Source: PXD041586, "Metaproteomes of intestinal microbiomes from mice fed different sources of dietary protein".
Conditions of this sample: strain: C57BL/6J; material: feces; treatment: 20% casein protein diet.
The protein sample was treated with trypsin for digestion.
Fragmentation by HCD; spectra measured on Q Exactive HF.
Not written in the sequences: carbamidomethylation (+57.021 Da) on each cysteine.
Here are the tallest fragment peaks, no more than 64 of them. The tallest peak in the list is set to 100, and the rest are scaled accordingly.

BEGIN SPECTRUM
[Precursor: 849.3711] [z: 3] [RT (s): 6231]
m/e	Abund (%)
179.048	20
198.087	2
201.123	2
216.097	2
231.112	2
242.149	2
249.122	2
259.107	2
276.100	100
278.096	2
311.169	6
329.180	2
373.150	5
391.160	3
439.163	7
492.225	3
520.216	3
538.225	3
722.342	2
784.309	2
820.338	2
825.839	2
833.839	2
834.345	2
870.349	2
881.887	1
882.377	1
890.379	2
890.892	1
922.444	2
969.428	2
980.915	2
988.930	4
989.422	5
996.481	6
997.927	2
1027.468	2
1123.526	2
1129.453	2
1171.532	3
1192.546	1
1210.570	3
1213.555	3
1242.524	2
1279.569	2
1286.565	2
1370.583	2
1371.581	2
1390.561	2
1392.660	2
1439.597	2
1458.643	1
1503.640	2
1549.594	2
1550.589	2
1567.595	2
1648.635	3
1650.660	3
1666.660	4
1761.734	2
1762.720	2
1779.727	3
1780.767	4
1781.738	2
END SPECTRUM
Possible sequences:
1. EFNFCSSNTVHEDVLQSLYPC, probability 90%
Mods: only the fixed ones | Molecular formula: C110H160N28O38S2 | Monoisotopic mass: 2545.0890 Da | Precursor mass error: +1.0 ppm | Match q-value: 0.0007 | Protein match: Pancreatic lipase-related protein 2 (Pnliprp2, P17892) | Location: 462-482
Peak identities: 179.048 (y1), 276.100 (y2), 439.163 (y3), 391.160 (b3), 538.225 (b4), 1567.595 (b13), 784.309 (b13(2+)), 1666.660 (b14), 833.839 (b14(2+)), 890.379 (b15(2+)), 997.927 (b17(2+)), 259.107 (b2-H2O), 373.150 (b3-H2O), 520.216 (b4-H2O), 1549.594 (b13-H2O), 1550.589 (b13-NH3), 1761.734 (b15-H2O), 1762.720 (b15-NH3), 988.930 (b17-H2O(2+)), 989.422 (b17-NH3(2+)), 249.122 (a2), 198.087 (int(NT-H2O)), 201.123 (int(TV)), 216.097 (int(NT)), 242.149 (int(LQ)), 311.169 (int(LQS-H2O)), 329.180 (int(LQS)), 834.345 (b14(2+)+i)